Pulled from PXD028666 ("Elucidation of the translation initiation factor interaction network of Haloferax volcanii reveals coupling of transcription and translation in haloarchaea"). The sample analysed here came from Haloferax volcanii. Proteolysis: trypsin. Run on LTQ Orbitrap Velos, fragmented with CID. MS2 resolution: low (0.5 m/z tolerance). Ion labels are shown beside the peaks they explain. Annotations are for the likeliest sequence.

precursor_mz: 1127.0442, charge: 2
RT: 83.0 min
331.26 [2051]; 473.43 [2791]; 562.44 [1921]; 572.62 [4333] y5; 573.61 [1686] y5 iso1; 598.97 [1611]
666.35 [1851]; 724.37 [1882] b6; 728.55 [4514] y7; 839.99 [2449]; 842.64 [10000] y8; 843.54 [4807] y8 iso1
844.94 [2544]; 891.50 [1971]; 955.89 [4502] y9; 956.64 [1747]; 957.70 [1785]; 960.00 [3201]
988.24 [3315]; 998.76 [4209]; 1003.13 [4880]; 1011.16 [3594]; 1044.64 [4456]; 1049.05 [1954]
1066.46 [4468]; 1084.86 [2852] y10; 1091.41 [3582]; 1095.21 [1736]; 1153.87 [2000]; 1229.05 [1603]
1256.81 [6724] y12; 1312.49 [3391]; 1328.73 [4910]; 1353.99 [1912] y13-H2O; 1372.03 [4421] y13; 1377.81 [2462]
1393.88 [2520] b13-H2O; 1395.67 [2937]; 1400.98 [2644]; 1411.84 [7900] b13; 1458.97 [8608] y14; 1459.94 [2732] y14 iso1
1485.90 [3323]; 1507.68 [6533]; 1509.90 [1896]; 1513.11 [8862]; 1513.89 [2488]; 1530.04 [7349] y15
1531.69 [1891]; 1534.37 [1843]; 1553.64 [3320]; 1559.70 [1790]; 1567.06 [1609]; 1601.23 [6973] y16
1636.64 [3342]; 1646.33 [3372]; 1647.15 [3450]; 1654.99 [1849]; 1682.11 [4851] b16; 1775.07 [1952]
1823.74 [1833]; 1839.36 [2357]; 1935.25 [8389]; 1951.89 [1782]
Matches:
* TLYM[+15.9949]QAASDGDELNGVGVIQR [secure]
Precursor mass error: -0.2 ppm | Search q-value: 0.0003 | Precursor neutral mass: 2252.074 Da